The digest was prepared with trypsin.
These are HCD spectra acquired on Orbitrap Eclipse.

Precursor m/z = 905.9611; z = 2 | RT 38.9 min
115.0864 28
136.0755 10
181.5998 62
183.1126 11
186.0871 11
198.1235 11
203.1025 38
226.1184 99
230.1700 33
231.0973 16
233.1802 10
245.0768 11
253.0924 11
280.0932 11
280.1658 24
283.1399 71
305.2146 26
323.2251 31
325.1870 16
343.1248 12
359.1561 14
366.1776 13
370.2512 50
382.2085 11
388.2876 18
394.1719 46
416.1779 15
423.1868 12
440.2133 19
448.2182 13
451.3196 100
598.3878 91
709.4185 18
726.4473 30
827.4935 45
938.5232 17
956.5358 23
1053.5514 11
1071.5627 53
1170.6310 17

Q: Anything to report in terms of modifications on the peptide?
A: Yes. Mods: a TMTpro tag on K13.

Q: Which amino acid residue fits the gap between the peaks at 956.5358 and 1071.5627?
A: Here the gap is 115.0269, a match for aspartate (D) with its residue mass of 115.0269.

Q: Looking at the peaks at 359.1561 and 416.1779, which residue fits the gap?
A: The residue matching the gap of 57.0218 is glycine (G), residue mass 57.0215.

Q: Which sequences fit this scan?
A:
1) TEQGPQVDETQFK[TMTpro] (prob. 99%)

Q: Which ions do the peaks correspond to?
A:
186.0871: int. QG
198.1235: int. PQ-CO
203.1025: a2
226.1184: int. PQ
231.0973: b2
245.0768: int. DE
283.1399: int. QGP
305.2146: intact tag
325.1870: int. PQV
359.1561: b3
382.2085: int. GPQV
416.1779: b4
440.2133: int. PQVD
451.3196: y1
598.3878: y2
709.4185: y3-NH3
726.4473: y3
827.4935: y4
938.5232: y5-H2O
956.5358: y5
1053.5514: y6-H2O
1071.5627: y6
1170.6310: y7

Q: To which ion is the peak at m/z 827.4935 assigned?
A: At m/z 827.4935 the ion is y4, which denotes the last 4 residues (TQFK), charge 1+.

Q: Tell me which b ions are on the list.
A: b2, b3 and b4.

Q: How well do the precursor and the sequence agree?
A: The m/z should be 905.9608 in theory, so the error is +0.4 ppm.